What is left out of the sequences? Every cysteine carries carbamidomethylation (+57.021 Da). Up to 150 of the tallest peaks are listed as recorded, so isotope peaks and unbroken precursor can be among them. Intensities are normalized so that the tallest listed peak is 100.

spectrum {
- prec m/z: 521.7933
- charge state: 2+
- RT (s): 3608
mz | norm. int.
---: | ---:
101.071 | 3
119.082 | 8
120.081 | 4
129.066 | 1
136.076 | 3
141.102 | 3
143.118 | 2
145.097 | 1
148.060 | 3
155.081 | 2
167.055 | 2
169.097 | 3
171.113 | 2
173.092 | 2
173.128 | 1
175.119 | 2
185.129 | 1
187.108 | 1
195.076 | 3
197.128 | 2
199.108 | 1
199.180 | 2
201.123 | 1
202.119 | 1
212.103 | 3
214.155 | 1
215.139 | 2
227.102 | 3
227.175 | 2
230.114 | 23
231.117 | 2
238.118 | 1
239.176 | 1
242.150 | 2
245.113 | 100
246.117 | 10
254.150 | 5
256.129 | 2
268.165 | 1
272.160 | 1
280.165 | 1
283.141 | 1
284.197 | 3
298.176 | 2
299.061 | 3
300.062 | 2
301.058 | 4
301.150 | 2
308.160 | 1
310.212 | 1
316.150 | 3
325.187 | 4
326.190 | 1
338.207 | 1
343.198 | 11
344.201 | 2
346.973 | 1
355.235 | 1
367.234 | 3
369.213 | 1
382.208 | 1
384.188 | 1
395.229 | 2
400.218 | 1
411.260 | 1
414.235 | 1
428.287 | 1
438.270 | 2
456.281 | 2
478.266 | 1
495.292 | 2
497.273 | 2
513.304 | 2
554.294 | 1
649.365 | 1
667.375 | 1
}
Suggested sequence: TQLLGLTAPE
Reliability: high
Other possibilities: n/a
PTMs: none; Monoisotopic mass: 1041.5706 Da; Mass error: +1.4 ppm; Intensity explained: 75%; Cleavages seen: 7 of 9; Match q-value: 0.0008; Taxon: Synechococcus elongatus
Assignments:
101.07  imm(Q)
141.10  AP-28 internal
143.12  LG-28 internal
145.10  TA-28 internal
148.06  y1
155.08  TA-18 internal
169.10  AP internal
171.11  LG internal
173.09  TA internal
197.13  LT-18 internal
199.18  LL-28 internal
202.12  a2
212.10  b2-18
214.16  QL-28 internal
215.14  LT internal
227.10  y2-18
227.18  LL internal
230.11  b2
231.12  b2+i
242.15  QL internal
245.11  y2
246.12  y2+i
254.15  GLT-18 internal
272.16  GLT internal
284.20  LLG internal
316.15  y3
325.19  b3-18
326.19  b3-18+i
343.20  b3
344.20  b3+i
355.24  QLL internal
428.29  a4
438.27  b4-18
456.28  b4
495.29  b5-18
513.30  b5

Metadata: The origin of the sample is Synechococcus elongatus PCC 7942 = FACHB-805. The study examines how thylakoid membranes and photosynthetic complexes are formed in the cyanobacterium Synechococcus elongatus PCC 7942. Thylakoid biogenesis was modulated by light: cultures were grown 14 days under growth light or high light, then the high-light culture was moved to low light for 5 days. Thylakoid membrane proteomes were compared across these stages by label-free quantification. Recorded for this sample: strain: PCC 7942; material: isolated thylakoid membranes; genotype: wild type; medium: BG11; treatment: growth light (40 µmol photons m-2 s-1); time: 14 days. The protein sample was treated with trypsin for digestion. Instrument for these spectra: Q Exactive.